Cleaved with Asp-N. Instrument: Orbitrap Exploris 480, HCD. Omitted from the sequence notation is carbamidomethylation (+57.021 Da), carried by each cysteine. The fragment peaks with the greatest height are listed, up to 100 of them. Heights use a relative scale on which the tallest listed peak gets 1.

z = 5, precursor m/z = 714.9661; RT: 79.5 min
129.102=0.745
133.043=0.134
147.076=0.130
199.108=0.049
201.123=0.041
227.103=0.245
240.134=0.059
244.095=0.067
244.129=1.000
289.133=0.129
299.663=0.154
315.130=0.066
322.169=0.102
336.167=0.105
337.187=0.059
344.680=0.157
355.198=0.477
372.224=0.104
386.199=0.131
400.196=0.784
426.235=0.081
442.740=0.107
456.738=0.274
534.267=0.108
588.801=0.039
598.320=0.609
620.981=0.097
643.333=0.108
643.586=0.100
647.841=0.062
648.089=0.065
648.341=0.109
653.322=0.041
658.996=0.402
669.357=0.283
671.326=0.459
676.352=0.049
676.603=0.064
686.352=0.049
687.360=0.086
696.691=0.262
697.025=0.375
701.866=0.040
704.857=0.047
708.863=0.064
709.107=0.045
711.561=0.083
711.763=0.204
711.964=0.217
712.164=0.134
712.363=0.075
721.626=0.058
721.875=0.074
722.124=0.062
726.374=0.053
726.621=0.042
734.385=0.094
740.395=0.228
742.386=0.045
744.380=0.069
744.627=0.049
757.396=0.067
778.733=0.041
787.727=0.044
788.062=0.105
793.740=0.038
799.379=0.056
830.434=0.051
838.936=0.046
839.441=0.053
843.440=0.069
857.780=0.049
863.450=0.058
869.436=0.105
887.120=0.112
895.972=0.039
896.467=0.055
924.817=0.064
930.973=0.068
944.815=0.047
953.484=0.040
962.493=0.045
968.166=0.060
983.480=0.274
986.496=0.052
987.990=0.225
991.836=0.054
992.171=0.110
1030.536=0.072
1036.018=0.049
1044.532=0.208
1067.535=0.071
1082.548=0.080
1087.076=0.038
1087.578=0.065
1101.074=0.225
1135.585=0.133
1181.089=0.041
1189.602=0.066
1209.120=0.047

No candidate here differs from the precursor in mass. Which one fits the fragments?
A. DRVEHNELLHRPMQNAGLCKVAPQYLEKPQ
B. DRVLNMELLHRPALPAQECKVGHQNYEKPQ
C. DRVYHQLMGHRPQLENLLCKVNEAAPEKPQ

Pick C, DRVYHQLMGHRPQLENLLCKVNEAAPEKPQ. In terms of matched b and y ions, the counts are 5 for A, 8 for B and 35 for C.

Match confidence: near certain
Ion assignments: 133.043 C(cam) immonium; 147.076 y1; 227.103 y2-NH3; 240.134 internal AAP; 244.095 internal EN; 244.129 y2; 289.133 internal CK; 299.663 y5++; 315.130 internal NEA; 336.167 b5++; 355.198 y3-NH3; 372.224 y3; 400.196 b6++; 426.235 internal APEK; 456.738 b7++; 534.267 b4; 598.320 y5; 620.981 b15+++; 643.333 a5; 658.996 b16+++; 669.357 y6; 671.326 b5; 696.691 b17+++; 697.025 b17+++ isotope; 711.561 prec-NH3^5; 711.763 prec-NH3^5 isotope; 711.964 prec-NH3^5 2nd isotope; 712.164 prec-NH3^5 3rd isotope; 734.385 b18+++; 740.395 y7; 742.386 y13++; 787.727 b19+++; 788.062 b19+++ isotope; 799.379 b6; 830.434 b20+++; 843.440 y22+++; 863.450 b21+++; 869.436 y8; 887.120 y23+++; 924.817 y24+++; 930.973 b15++; 968.166 b24+++; 983.480 y9; 987.990 b16++; 991.836 b25+++; 992.171 b25+++ isotope; 1036.018 b17-NH3++; 1044.532 b17++; 1067.535 y27+++; 1082.548 y10; 1101.074 b18++; 1181.089 b19++